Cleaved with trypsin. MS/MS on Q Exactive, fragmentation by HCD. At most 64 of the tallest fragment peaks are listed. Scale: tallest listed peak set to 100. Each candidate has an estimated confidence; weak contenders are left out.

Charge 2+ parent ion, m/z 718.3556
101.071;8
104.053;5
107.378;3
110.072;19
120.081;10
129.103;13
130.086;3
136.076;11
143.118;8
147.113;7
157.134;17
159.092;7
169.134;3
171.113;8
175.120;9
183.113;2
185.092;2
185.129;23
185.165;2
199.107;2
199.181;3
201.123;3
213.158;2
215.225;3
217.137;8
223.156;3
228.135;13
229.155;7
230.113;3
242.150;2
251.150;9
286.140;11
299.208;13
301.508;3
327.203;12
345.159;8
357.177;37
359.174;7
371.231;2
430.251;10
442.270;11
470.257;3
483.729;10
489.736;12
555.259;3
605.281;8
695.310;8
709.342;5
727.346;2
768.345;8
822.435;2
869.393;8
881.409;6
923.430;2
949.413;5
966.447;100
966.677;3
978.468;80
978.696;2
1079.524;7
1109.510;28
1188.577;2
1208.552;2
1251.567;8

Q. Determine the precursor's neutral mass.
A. By the relation M = (m/z − 1.00728) × 2, M is 1434.697 Da.

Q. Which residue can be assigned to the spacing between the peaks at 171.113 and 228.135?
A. The spacing of 57.022 matches glycine (G), whose residue mass is 57.021.

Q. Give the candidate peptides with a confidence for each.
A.
#1 GIGVMPSVSSGMGTR - 0.99

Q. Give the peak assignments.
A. [(175.120, "y1"), (695.310, "y7"), (881.409, "y9"), (978.468, "y10"), (489.736, "y10(2+)"), (1109.510, "y11"), (555.259, "y11(2+)"), (171.113, "b2"), (228.135, "b3"), (327.203, "b4"), (143.118, "a2"), (299.208, "a4"), (709.342, "prec-H2O(2+)"), (104.053, "imm(M)")]

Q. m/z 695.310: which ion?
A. You are looking at y7 at m/z 695.310, which corresponds to the last 7 residues (SSGMGTR), charge 1+.

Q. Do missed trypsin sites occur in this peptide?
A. No, none.

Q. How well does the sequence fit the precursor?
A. The computed m/z is 718.3552; the error is therefore +0.5 ppm.

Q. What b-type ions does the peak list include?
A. b2, b3 and b4.